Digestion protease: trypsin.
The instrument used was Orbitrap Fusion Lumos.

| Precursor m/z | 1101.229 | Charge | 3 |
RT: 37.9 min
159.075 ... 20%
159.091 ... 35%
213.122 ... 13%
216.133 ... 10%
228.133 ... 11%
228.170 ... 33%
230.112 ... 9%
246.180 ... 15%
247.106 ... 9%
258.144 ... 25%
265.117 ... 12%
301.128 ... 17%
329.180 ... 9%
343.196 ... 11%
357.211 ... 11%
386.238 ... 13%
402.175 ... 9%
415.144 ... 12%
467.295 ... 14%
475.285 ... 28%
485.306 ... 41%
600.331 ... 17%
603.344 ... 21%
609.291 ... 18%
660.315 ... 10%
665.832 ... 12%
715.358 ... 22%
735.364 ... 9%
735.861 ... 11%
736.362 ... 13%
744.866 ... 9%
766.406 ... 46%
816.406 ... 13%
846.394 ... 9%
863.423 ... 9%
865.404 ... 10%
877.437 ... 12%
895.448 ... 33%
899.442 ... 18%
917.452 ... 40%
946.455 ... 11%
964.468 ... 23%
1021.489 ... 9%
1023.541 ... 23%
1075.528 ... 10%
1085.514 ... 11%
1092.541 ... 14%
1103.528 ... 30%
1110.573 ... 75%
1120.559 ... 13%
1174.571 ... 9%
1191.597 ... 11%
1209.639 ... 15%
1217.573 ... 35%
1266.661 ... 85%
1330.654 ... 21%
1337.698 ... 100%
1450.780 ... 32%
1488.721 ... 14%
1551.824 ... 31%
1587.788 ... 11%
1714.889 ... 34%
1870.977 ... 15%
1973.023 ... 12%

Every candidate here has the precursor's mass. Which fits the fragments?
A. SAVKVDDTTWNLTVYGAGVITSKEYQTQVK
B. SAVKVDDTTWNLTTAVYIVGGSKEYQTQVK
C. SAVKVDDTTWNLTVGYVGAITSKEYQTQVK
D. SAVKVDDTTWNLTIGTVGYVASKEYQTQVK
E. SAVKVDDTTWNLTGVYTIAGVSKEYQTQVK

E fits best. Series b and y, matched ions: 22 for A, 21 for B, 24 for C, 21 for D and 30 for E.

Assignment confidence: 0.99
Marked peaks: b2 = 159.075; imm(W) = 159.091; int. SK = 216.133; int. NL = 228.133; y2-H2O = 228.170; int. QT = 230.112; y2 = 246.180; int. YT-H2O = 247.106; b3 = 258.144; int. YT = 265.117; int. WN = 301.128; int. NLT = 329.180; int. KVD = 343.196; y3-NH3 = 357.211; b4 = 386.238; int. TWN = 402.175; b5-H2O = 467.295; y4 = 475.285; b5 = 485.306; b6 = 600.331; y5 = 603.344; b11(2+) = 609.291; b12(2+) = 665.832; b7 = 715.358; b14-H2O(2+) = 735.861; b14-H2O(2+) isotope = 736.362; b14(2+) = 744.866; y6 = 766.406; b8 = 816.406; y7-H2O = 877.437; y7 = 895.448; b9-H2O = 899.442; b9 = 917.452; y8 = 1023.541; b10-H2O = 1085.514; b10 = 1103.528; y9 = 1110.573; y10 = 1209.639; b11 = 1217.573; y11 = 1266.661; b12 = 1330.654; y12 = 1337.698; y13 = 1450.780; b14 = 1488.721; y14 = 1551.824; b15 = 1587.788; y15 = 1714.889; y17 = 1870.977